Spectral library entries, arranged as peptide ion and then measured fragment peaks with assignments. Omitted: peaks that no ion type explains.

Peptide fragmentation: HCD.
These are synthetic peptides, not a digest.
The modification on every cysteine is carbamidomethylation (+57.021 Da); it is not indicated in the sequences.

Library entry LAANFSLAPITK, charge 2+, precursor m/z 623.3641
[115.09, 2][internal-AA-CO]  [120.08, 9][imm. F]  [129.10, 4][y1-H2O]  [143.08, 3][internal-AA]
[147.11, 5][y1]  [157.13, 36][a2]  [158.09, 2][internal-AN-CO]  [183.11, 3][internal-SL-H2O]
[183.15, 10][internal-PI-CO]  [185.13, 54][b2]  [186.09, 15][internal-AN]  [201.12, 2][internal-SL]
[211.14, 10][internal-PI]  [230.15, 7][y2-H2O]  [234.12, 8][internal-NF-CO]  [248.16, 34][y2]
[254.15, 4][internal-SLA-H2O]  [256.17, 10][b3]  [257.12, 8][internal-AAN]  [262.12, 7][internal-NF]
[272.16, 3][internal-SLA]  [282.18, 4][internal-LAP]  [294.18, 3][internal-PIT-H2O]  [312.19, 13][internal-PIT]
[331.14, 4][internal-NFS-H2O]  [333.16, 4][internal-ANF]  [349.15, 2][internal-NFS]  [353.18, 3][b4-NH3]
[361.24, 4][y3]  [369.21, 3][internal-SLAP]  [370.21, 4][b4]  [383.23, 4][internal-APIT]
[404.19, 2][internal-AANF]  [440.29, 6][y4-H2O]  [458.30, 100][y4]  [511.32, 4][y5-H2O]
[517.28, 3][b5]  [529.33, 30][y5]  [587.28, 4][b6-NH3]  [642.42, 18][y6]
[729.45, 38][y7]  [876.52, 15][y8]  [990.56, 7][y9]  [1044.58, 2][y10-NH3]
[1061.60, 7][y10]  [1132.64, 3][y11]
Certainty: secure

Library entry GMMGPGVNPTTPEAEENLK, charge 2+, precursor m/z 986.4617
[147.11, 6][y1]  [155.08, 12][internal-GP]  [189.07, 6][b2]  [212.10, 9][internal-NP]
[254.15, 11][internal-PGV]  [260.20, 4][y2]  [311.17, 11][internal-VNP]  [343.14, 7][internal-MGPG]
[368.19, 26][internal-PGVN]  [374.24, 11][y3]  [427.18, 8][internal-PEAE]  [503.28, 13][y4]
[513.19, 5][b6-H2O]  [531.21, 7][b6]  [602.28, 8][a7]  [612.26, 17][b7-H2O]
[614.81, 5][y11²⁺]  [630.27, 13][b7]  [632.33, 12][y5]  [670.27, 9][internal-PEAEEN]
[703.36, 16][y6]  [727.29, 5][b8-NH3]  [744.32, 6][b8]  [798.40, 18][y15²⁺]
[826.91, 6][y16²⁺]  [911.45, 5][y8-H2O]  [912.43, 8][y8-NH3]  [929.46, 89][y8]
[1030.51, 20][y9]  [1131.55, 11][y10]  [1210.60, 8][y11-H2O]  [1211.58, 5][y11-NH3]
[1228.61, 100][y11]  [1324.64, 5][y12-H2O]  [1325.62, 6][y12-NH3]  [1342.65, 48][y12]
[1595.79, 5][y15]
Certainty: secure

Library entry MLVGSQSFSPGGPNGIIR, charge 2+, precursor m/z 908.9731
[101.07, 3][imm. Q]  [104.05, 4][imm. M]  [120.08, 2][imm. F]  [157.10, 3][internal-VG]
[175.12, 9][y1]  [198.09, 2][internal-SQ-H2O]  [213.16, 2][internal-LV]  [216.10, 5][internal-SQ]
[217.14, 38][a2]  [245.13, 39][b2]  [255.11, 2][internal-GSQ-H2O]  [273.12, 4][internal-GSQ]
[288.20, 6][y2]  [326.19, 2][b3-H2O]  [344.20, 6][b3]  [360.15, 3][internal-GSQS]
[372.19, 3][internal-VGSQ]  [401.22, 2][b4]  [423.20, 2][internal-PGGPN]  [440.75, 4][y9²⁺]
[458.31, 5][y4]  [460.26, 2][a5]  [470.24, 2][b5-H2O]  [488.25, 2][b5]
[616.31, 2][b6]  [656.35, 2][y13-H2O²⁺]  [669.40, 7][y6]  [685.34, 2][b7-H2O]
[726.42, 7][y7]  [783.45, 8][y8]  [863.48, 7][y9-NH3]  [880.50, 100][y9]
[949.52, 2][y10-H2O]  [950.50, 2][y10-NH3]  [967.53, 60][y10]  [1097.58, 2][y11-NH3]
[1114.60, 28][y11]  [1183.61, 2][y12-H2O]  [1184.60, 2][y12-NH3]  [1201.63, 41][y12]
[1329.69, 13][y13]  [1416.71, 9][y14]  [1455.74, 2][y15-H2O]  [1456.73, 3][y15-NH3]
[1473.74, 26][y15]  [1572.81, 6][y16]
Certainty: secure